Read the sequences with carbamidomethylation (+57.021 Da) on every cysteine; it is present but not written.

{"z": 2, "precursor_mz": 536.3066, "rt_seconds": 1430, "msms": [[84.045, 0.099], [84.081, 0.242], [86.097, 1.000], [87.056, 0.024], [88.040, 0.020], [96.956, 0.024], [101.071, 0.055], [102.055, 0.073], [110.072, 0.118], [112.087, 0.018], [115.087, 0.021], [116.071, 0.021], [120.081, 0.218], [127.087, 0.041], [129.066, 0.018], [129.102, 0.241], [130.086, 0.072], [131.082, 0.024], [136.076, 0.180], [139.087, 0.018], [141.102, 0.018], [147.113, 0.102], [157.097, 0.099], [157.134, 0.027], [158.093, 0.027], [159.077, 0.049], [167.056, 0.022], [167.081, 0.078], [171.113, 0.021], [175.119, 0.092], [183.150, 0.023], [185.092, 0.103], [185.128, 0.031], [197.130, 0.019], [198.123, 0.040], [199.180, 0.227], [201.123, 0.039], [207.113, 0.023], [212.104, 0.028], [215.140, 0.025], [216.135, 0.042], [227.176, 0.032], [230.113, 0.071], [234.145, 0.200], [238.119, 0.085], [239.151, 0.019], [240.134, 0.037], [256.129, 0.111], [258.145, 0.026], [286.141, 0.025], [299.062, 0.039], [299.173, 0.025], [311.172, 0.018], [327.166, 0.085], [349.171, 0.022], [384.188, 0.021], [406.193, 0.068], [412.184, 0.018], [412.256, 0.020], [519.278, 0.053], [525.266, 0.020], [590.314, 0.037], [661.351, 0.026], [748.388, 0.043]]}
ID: LIPSAALGDSK
Confidence in the match: 99%
Next best: none found
Modified residues: none
Chemical formula: C47H82N12O16
Monoisotopic mass: 1070.5972 Da
Matched intensity: 69%
Backbone bonds with an ion: 9 of 10
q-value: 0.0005
Observed mass: 1070.599 Da
Residues whose order the peaks leave open: none
Peak identities: [(86.097, "imm(L/I)"), (84.081, "imm(K-NH3)"), (129.102, "y1-H2O"), (199.180, "a2"), (234.145, "y2"), (256.129, "internal PSA"), (185.092, "internal PS"), (147.113, "y1"), (157.097, "internal PS-CO"), (327.166, "internal PSAA"), (238.119, "internal PSA-H2O"), (167.081, "internal PS-H2O"), (130.086, "y1-NH3"), (230.113, "internal SAA"), (406.193, "y4"), (519.278, "y5"), (159.077, "internal SA"), (748.388, "y8"), (216.135, "y2-H2O"), (590.314, "y6"), (227.176, "b2"), (185.128, "internal AL"), (212.104, "internal SAA-H2O"), (157.134, "internal AL-CO"), (661.351, "y7"), (286.141, "internal LGD"), (131.082, "internal SA-CO"), (349.171, "y3"), (171.113, "internal LG"), (88.040, "imm(D)")]

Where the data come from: The proteins were cleaved with trypsin. Ion dissociation was performed by HCD.